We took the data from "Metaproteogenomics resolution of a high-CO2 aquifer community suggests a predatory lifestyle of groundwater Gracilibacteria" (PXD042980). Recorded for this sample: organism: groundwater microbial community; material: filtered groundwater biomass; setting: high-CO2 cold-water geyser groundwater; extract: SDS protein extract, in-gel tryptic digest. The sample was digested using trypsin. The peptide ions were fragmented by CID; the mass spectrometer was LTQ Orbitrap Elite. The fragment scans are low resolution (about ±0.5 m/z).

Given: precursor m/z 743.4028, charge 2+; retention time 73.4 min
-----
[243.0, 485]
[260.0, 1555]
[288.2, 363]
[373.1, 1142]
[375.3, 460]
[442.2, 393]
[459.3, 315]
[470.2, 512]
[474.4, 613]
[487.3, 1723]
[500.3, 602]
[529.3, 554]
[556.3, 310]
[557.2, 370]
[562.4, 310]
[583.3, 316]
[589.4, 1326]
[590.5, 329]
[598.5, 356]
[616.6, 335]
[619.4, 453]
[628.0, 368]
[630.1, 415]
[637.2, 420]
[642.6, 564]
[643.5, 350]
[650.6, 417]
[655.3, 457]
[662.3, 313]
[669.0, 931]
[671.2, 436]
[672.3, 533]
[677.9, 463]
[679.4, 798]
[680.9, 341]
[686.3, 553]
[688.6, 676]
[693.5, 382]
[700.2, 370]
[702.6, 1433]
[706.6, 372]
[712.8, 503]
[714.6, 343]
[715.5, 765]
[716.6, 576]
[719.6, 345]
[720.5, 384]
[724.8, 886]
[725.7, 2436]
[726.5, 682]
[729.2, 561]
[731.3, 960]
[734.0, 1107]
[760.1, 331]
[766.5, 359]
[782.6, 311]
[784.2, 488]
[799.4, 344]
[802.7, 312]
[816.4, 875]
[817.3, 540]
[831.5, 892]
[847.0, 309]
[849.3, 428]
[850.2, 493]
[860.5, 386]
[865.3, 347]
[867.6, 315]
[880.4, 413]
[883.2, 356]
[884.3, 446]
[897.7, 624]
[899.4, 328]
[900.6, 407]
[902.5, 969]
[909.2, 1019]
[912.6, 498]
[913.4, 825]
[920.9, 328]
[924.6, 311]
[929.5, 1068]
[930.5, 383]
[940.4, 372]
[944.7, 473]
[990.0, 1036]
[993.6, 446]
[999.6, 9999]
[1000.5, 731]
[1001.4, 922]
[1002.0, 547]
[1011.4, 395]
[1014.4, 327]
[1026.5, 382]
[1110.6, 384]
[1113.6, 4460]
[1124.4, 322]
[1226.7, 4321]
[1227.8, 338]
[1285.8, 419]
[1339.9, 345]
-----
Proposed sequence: MQLNPAEISELIK
Match probability: 99%
PTMs: none | Formula: C65H112N16O21S | Calculated monoisotopic mass: 1484.7909 Da | Precursor error: +0.1 ppm | Backbone bonds with an ion: 7 of 12 | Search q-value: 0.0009 | Precursor neutral mass: 1484.791 Da
Peak assignments:
260.0  b2
373.1  b3 or y3
459.3  a4
470.2  b4-NH3
487.3  b4
556.3  a5
589.4  y5
590.5  y5 iso1
655.3  b6
669.0  y12-H2O(2+)
702.6  y6
831.5  y7
880.4  b8-NH3
902.5  y8
999.6  y9
1000.5  y9 iso1
1113.6  y10
1226.7  y11
1227.8  y11 iso1